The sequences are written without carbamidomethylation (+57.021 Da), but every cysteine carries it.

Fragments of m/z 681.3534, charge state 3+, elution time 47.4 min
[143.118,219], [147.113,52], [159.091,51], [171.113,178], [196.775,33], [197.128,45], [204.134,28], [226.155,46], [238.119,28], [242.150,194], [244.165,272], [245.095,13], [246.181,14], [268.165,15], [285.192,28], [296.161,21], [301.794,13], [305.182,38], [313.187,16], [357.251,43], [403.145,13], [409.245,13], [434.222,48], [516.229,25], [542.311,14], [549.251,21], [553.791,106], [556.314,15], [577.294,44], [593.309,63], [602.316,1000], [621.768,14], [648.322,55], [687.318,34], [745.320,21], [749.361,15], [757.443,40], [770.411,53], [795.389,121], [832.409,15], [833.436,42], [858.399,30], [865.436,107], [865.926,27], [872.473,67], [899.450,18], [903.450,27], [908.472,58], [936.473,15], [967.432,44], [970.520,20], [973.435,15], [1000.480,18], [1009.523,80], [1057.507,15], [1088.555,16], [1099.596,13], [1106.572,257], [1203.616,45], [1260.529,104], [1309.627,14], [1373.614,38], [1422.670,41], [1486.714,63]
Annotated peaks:
- y1+ +K, 147.113
- y2+ +P, 244.165
- y3+ +I, 357.251
- y7+, 757.443
- y8+ +D, 872.473
- y10+ +NI, 1099.596
- y15++, 865.436
- y17++ +AA, 936.473
- b2+ +GI, 171.113
- b3+ +A, 242.150
- b4+ +A, 313.187
- b10+, 1057.507
- y2-H2O+, 226.155
- y15-CH4SO++, 833.436
- a2+, 143.118
- a4+, 285.192
- int. DTDA, 403.145
- int. PM(ox)EKEN, 745.320
Candidates, best first:
* GIAAPM(ox)EKENIDTDAIIPK (99%)
Precursor mass error: -0.9 ppm | Matched intensity: 33% | Bonds covered: 10 of 18 | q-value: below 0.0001 | Protein match: 3-isopropylmalate dehydratase (SMACR_01760, A0A8S8ZY95) | Taxon: Sordaria macrospora | Neutral mass: 2041.038 Da | Order not shown by the fragments: G1-I2, P5-E9, T13-I16

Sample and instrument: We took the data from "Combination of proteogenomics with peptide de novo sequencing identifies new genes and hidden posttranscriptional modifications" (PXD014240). The sample comes from Sordaria macrospora. Conditions of this sample: strain: R19027 (wild type); genotype: wild type; genome: PRJNA391581; material: mycelium; time: 7 days; medium: BMM liquid medium; method: trypsin digestion, pH 8. Digested with trypsin.